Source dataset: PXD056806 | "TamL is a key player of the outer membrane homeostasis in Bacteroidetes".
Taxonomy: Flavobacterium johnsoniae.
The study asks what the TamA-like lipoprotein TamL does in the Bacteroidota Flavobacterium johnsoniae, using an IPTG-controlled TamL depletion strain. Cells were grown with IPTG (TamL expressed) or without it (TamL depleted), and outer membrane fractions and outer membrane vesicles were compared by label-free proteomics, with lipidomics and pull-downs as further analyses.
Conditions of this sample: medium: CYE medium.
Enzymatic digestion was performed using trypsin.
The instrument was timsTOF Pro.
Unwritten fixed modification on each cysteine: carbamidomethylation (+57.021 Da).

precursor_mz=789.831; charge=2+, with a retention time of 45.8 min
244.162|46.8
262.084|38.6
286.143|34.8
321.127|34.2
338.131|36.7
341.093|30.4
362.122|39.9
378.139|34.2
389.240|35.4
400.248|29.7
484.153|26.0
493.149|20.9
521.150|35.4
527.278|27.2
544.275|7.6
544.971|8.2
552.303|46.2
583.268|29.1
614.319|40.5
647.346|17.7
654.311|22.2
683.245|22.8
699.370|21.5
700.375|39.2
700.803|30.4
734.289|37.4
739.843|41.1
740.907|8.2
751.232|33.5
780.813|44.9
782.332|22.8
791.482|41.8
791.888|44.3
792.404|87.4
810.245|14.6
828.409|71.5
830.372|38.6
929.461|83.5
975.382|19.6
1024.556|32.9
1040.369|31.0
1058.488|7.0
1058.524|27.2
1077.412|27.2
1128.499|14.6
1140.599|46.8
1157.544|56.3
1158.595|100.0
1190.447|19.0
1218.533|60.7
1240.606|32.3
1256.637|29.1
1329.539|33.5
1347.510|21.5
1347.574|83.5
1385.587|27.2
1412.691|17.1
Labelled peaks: y7 at 929.461, y10 at 1347.574, y6 at 828.409, y9 at 1218.533, y4 at 552.303, prec-H2O++ at 780.813, y3 at 389.240, b4 at 521.150, b6 at 751.232, y11-H2O++ at 700.803, y5 at 699.370, a4 at 493.149, y8 at 1058.488
Possible sequences: {"CAECETEFYIEK": "confident"}
Modified residues: only the fixed ones
Chemical formula: C67H99N15O25S2
Calculated monoisotopic mass: 1577.6378 Da
Matched intensity: 29%
Backbone bonds with an ion: 8 of 11
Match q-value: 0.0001
Taxon: Flavobacterium johnsoniae
Observed mass: 1577.647 Da
Order not fixed by the main ion series: C1-A2, I10-K12